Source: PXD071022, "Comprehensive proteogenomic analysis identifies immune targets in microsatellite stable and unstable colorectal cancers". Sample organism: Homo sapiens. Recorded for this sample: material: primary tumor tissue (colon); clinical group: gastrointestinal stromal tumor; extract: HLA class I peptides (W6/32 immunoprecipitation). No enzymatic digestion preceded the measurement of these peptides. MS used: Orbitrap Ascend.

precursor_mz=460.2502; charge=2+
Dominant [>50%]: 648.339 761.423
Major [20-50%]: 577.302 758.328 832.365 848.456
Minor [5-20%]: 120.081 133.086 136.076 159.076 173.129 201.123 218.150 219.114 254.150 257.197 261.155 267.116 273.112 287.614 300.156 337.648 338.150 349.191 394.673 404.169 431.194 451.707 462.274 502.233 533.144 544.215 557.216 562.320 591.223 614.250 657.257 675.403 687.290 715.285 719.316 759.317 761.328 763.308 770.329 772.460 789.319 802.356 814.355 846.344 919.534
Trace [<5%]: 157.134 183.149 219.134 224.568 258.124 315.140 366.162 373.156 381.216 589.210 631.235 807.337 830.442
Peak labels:
| m/z | ion |
|---|---|
| 218.150 | y2+ |
| 349.191 | y3+ |
| 462.274 | y4+ |
| 577.302 | y5+ |
| 648.339 | y6+ |
| 761.423 | y7+ |
| 381.216 | y7++ |
| 848.456 | y8+ |
| 159.076 | b2+ |
| 201.123 | y2-NH3+ |
| 830.442 | y8-H2O+ |
| 254.150 | b3-H2O+ |
| 300.156 | int. LAD |
| 431.194 | int. ADIM |
Proposed peptide: ASLADIMAK
Posterior probability: 0.99
PTMs: none | Elemental formula: C39H70N10O13S | Monoisotopic mass: 918.4845 Da | Intensity explained: 40% | Cleavages seen: 7 of 8 | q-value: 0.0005 | Source protein: Large ribosomal subunit protein eL24 (RPL24, P83731) | Position in protein: 85-93 | Residues whose order the peaks leave open: A8-K9